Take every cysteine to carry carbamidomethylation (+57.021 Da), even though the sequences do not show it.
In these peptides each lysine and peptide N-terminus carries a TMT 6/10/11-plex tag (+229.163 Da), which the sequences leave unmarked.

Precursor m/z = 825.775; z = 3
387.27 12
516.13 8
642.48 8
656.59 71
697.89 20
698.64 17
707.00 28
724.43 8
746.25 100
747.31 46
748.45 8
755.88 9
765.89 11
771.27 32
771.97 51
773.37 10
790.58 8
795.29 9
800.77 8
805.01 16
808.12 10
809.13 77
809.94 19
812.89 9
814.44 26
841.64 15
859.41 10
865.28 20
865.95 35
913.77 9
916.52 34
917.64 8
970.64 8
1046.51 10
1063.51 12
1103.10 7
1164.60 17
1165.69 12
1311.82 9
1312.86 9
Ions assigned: 387.27 = y3, 746.25 = y6, 859.41 = y7, 916.52 = y8, 1063.51 = y9, 1164.60 = y10, 841.64 = b6, 1311.82 = b10, 656.59 = b10++, 707.00 = b11++, 809.13 = b13++, 865.95 = b14++, 1046.51 = y9-NH3, 724.43 = b5-H2O, 697.89 = b11-H2O++, 747.31 = y6 M+1, 917.64 = y8 M+1, 1165.69 = y10 M+1, 1312.86 = b10 M+1
Best candidate: ILNATVQDNITFGLPFDPDR (90%)
Formula: C109[13C]4H176N27[15N]O34; Matched intensity: 64%; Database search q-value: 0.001; Organism: Paratrimastix pyriformis; Measured neutral mass: 2474.303 Da; Specificity: one end was not made by the enzyme

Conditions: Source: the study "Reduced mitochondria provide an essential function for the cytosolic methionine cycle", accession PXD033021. The origin of the sample is Paratrimastix pyriformis. Experimental condition: material: cells; tmt channels: differential centrifugation subcellular fractions (LOPIT). The proteins were cleaved with trypsin. The peptide ions were fragmented by CID; the mass spectrometer was Orbitrap Fusion. Fragment tolerance: 0.5 m/z.